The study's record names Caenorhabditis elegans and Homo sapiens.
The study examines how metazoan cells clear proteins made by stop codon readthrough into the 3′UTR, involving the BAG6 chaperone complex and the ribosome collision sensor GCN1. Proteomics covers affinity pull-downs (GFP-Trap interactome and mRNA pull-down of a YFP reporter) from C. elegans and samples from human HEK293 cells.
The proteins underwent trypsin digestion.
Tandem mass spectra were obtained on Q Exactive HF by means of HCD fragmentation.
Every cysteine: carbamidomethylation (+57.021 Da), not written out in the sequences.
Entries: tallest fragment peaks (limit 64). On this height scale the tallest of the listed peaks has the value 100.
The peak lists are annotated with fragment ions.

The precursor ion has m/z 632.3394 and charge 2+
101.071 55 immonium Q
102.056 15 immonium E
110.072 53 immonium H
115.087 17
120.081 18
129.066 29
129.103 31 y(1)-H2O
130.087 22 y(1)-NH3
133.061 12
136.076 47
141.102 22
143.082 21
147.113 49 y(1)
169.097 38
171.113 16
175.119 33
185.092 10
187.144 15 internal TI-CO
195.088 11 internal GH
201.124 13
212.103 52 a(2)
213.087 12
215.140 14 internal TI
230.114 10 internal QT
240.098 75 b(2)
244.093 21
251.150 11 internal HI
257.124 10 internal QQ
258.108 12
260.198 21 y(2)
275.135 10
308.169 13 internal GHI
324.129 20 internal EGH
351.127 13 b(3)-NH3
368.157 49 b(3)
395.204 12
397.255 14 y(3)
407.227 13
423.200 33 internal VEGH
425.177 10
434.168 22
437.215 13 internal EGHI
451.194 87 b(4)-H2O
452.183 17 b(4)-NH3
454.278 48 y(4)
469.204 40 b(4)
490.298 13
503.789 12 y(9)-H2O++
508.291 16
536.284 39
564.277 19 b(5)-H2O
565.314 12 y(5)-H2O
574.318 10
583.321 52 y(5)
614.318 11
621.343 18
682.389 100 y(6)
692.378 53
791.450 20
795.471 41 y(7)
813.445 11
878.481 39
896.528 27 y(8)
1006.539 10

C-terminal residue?
Lysine, i.e. K.

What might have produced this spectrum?
- (-17.03)-QQQTIVEGHIK - confident

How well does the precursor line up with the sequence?
The calculated m/z comes out at 632.3382, for an error of +1.9 ppm.